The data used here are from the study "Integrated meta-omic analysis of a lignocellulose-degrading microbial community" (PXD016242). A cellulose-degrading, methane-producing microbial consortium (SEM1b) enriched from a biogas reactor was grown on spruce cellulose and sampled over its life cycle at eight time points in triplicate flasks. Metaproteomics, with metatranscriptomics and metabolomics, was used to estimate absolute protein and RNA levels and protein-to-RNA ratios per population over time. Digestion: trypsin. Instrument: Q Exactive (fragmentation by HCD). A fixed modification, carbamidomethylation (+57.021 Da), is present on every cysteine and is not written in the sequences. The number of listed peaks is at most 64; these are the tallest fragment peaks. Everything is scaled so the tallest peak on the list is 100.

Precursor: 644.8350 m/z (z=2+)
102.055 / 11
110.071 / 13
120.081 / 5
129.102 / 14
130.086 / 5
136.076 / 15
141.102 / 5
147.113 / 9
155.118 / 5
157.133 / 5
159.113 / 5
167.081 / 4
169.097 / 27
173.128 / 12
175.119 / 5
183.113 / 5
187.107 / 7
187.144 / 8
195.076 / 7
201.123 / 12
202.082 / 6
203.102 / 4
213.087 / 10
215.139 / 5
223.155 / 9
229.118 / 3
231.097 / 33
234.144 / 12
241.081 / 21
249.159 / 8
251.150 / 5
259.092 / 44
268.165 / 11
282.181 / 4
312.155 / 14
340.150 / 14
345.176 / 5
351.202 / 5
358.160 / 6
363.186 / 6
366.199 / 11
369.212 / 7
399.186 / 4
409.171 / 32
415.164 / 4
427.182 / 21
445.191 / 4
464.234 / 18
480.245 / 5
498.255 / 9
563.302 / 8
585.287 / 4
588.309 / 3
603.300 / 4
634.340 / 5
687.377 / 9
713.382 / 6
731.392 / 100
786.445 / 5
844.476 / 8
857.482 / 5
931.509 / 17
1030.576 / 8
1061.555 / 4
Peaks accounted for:
147.113  y1 +K
234.144  y2 +S
363.186  y3 +E
464.234  y4 +T
563.302  y5 +V
634.340  y6 +A
731.392  y7 +P
366.199  y7++
844.476  y8 +I
931.509  y9 +S
1030.576  y10 +V
259.092  b2 +EE
358.160  b3 +V
445.191  b4 +S
129.102  y1-H2O
130.086  y1-NH3
345.176  y3-H2O
713.382  y7-H2O
241.081  b2-H2O
340.150  b3-H2O
427.182  b4-H2O
102.055  a1
231.097  a2
141.102  int. PA-CO
159.113  int. VS-CO
169.097  int. PA
173.128  int. SI-CO
183.113  int. SI-H2O
187.107  int. VS
201.123  int. SI
229.118  int. EV
268.165  int. PAV
282.181  int. IPA
369.212  int. SIPA
498.255  int. PAVTE
585.287  int. PAVTES
First choice: EEVSIPAVTESK (confident, 99%)
Chemical formula: C55H93N13O22; Calculated mass: 1287.6558 Da; Precursor mass error: -0.3 ppm; Bond coverage: 10 of 11; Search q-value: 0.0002; Source protein: Carboxyl-protease (COPRO5265_0964, B5Y942); Protein positions: 183-194; Taxon: Coprothermobacter proteolyticus